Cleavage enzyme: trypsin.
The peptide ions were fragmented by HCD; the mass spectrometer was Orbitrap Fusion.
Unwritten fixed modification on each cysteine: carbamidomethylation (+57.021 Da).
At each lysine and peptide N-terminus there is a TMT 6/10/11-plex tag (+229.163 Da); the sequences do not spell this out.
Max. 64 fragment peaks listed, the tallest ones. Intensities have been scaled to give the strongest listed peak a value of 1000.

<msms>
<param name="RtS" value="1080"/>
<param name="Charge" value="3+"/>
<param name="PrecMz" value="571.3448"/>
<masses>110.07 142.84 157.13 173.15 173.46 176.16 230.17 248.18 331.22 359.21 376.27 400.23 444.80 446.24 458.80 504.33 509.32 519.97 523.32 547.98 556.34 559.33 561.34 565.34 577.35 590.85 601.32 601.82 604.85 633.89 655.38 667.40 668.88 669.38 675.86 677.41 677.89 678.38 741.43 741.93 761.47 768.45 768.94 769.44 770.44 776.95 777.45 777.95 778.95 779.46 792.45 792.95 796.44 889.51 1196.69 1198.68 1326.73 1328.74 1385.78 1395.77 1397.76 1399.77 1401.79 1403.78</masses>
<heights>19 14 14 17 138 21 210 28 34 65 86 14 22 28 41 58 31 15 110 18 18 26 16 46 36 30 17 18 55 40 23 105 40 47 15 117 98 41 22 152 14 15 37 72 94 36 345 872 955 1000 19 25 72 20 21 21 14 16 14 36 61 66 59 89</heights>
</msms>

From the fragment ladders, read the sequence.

The precursor sits at m/z 571.3448 with charge 3+, so the neutral mass is 1711.013 Da.

For the y series, read from the C-terminus and start from water plus a proton (19.018):
y1 376.27: +357.25 = K(+229.16)
y2 504.33: +128.06 = Q
y3 667.40: +163.07 = Y
y4 796.44: +129.04 = E
What is left from the last y ion to MH+: 915.58 = an unassigned stretch

Take a proton (1.007) as the start and read the b series from the N-terminus:
b1 359.21: +358.20 = E with the terminal +229.16
b2 446.24: +87.03 = S
b3 559.33: +113.09 = L/I

Across the two ladders, b 559.33 to the complement of y 796.44: 357.26 = K(+229.16)

Spectrum assigned to ESLKEYQK (calc. 1711.012 Da). Caveat: nothing in these steps tells L from I.

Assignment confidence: confident, 99%
Ions assigned: 230.17 is tag ion | 331.22 is a1 | 359.21 is b1 | 376.27 is y1 | 446.24 is b2 | 458.80 is b4²⁺ | 504.33 is y2 | 523.32 is b5²⁺ | 559.33 is b3 | 565.34 is parent-H2O³⁺ | 577.35 is y5²⁺ | 604.85 is b6²⁺ | 633.89 is y6²⁺ | 667.40 is y3 | 668.88 is b7²⁺ | 669.38 is b7²⁺ M+1 | 677.41 is y7²⁺ | 796.44 is y4